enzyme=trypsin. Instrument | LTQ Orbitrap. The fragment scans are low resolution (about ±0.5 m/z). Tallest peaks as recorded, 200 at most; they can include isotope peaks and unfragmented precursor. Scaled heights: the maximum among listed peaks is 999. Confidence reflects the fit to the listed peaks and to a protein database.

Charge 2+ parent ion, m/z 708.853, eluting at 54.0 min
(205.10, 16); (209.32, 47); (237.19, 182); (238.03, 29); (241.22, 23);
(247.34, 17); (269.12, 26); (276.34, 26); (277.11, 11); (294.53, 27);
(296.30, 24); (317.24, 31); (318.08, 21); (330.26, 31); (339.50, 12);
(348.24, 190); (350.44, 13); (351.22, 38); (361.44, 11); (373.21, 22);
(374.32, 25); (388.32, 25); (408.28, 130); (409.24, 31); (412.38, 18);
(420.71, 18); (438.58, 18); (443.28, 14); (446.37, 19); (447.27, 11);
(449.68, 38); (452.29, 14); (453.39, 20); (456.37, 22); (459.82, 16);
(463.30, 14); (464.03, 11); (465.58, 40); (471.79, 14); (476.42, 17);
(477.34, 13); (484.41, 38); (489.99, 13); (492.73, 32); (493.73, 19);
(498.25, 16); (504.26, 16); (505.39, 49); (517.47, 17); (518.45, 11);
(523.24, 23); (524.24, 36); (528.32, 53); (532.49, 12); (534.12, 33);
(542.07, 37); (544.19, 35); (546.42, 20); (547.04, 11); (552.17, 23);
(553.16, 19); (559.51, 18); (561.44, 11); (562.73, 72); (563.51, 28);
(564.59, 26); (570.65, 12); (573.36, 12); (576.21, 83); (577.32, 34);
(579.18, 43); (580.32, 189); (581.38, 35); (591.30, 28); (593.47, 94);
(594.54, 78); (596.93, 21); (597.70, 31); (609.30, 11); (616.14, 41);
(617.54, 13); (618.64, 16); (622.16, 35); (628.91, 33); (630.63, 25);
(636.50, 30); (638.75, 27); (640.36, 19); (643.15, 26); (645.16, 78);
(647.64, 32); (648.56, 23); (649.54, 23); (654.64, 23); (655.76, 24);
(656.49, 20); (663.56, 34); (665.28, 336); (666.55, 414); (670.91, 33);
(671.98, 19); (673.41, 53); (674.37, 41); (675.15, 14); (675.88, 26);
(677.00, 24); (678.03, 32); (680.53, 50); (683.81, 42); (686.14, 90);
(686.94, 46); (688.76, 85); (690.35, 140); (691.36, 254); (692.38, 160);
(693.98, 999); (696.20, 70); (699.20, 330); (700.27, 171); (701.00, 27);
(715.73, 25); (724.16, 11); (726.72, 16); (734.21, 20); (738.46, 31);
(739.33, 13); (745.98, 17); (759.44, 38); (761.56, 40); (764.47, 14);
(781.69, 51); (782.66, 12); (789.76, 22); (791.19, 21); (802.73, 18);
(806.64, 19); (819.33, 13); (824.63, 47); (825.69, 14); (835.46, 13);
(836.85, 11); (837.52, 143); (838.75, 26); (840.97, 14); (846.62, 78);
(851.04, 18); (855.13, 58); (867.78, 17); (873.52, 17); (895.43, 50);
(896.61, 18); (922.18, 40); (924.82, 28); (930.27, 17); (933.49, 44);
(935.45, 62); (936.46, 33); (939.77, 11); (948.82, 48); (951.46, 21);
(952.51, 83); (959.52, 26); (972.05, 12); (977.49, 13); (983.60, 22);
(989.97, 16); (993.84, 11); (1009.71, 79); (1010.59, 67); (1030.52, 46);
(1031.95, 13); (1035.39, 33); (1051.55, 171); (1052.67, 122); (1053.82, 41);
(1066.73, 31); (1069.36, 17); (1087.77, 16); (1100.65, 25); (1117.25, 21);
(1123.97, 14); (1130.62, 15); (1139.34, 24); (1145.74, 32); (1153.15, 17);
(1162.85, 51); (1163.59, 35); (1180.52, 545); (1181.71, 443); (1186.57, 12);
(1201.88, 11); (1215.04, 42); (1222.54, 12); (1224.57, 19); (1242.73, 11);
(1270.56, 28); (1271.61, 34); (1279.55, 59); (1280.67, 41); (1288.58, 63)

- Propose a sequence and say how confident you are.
  HVEVQLMGDGFGK, probability 99%

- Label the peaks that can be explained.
  y11 1180.52, y11 M+1 1181.71, b3-H2O 348.24, y6 580.32, b2 237.19, y10 1051.55, b7 837.52, y4 408.28, y10 M+1 1052.67, b5 593.47, b5-NH3 576.21, y9 952.51, y9-NH3 935.45, y3 351.22, y6 M+1 581.38, y11-NH3 1163.59, b5-NH3 M+1 577.32, y9-NH3 M+1 936.46, y4 M+1 409.24, b12 1270.56, y5 523.24